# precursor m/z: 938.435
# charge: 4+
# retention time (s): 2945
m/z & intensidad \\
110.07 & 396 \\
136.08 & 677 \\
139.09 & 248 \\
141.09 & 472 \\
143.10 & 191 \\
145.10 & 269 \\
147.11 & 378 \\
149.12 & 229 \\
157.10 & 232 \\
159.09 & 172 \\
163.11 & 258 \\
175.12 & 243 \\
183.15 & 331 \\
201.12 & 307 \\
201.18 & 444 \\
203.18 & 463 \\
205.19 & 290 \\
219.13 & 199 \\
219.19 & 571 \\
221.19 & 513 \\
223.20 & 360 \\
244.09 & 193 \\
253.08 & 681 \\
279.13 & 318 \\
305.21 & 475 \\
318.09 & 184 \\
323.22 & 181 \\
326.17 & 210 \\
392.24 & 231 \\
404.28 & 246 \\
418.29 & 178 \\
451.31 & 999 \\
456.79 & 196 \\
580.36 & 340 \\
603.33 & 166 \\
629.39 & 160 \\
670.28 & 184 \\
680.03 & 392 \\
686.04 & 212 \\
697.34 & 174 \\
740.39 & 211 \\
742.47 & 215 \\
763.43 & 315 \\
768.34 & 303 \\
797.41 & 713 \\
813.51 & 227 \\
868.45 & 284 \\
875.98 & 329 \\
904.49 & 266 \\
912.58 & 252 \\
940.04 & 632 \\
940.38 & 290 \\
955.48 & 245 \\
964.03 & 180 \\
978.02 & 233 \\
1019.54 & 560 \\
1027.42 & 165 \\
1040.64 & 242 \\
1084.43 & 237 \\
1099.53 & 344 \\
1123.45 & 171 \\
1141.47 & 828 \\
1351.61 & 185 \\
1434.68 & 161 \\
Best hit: (+304.21)-STC(+57.02)N(+0.98)GDSGGPLNLNGMTYGITSFGSSAGC(+57.02)EK(+304.21) at M+2
Probability correct: 0.90
PTMs: an iTRAQ 8-plex tag on the N-terminus, carbamidomethylation on C3, deamidation on N4, carbamidomethylation on C29 and an iTRAQ 8-plex tag on K31; Elemental formula: C141[13C]14H246N42[15N]2O57S3; Share of listed intensity explained: 31%; Order not fixed by the main ion series: T2-N4, G5-D6, P10-L11, N12-I20, T21-F23, G24-S25
Peak labels: 451.31 y1; 1141.47 b9; 797.41 y4; 136.08 Imm-Y; 1099.53 y8; 580.36 y2; 768.34 b4; 940.38 b6; 868.45 y5; 955.48 y6; 1084.43 b8; 392.24 b1; 740.39 y3; 1351.61 b11; 1123.45 b9-H2O; 1027.42 b7; 1434.68 y11

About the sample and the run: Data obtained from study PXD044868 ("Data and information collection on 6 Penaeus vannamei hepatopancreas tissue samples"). Organism: Penaeus vannamei. Experimental condition: material: hepatopancreas; treatment: white spot syndrome virus infection; time: 12 h post infection. Proteins were proteolysed with trypsin. Measurements were performed with Q Exactive HF as the instrument.